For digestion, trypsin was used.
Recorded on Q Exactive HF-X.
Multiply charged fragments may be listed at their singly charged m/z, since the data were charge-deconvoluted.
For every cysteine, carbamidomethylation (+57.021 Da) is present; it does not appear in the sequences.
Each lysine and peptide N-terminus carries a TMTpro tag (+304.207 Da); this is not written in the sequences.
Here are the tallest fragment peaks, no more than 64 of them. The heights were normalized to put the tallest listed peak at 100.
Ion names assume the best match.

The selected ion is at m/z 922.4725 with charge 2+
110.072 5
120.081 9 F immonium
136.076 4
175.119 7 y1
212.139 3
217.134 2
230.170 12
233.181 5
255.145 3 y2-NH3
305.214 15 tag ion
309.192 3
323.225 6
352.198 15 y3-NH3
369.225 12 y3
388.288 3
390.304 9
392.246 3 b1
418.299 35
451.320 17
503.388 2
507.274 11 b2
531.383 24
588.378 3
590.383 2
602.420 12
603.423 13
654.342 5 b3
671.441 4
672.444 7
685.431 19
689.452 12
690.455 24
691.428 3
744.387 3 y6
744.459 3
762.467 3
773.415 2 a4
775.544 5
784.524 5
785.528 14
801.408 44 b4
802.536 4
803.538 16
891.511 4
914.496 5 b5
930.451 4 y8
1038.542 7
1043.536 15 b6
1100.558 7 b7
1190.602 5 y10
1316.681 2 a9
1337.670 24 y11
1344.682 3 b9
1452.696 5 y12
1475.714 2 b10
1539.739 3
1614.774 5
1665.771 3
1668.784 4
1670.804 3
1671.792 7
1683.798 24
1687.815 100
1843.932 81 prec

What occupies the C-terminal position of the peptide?
R (arginine).

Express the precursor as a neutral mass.
Neutral mass = 2 × (m/z − 1.00728) = 1842.930 Da.

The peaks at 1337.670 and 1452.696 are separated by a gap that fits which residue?
It works out to 115.026, which fits aspartate (D) (residue mass 115.027).

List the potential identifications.
1. SDFFLEGPFMPPR	99%

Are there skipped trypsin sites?
Missed sites: 0.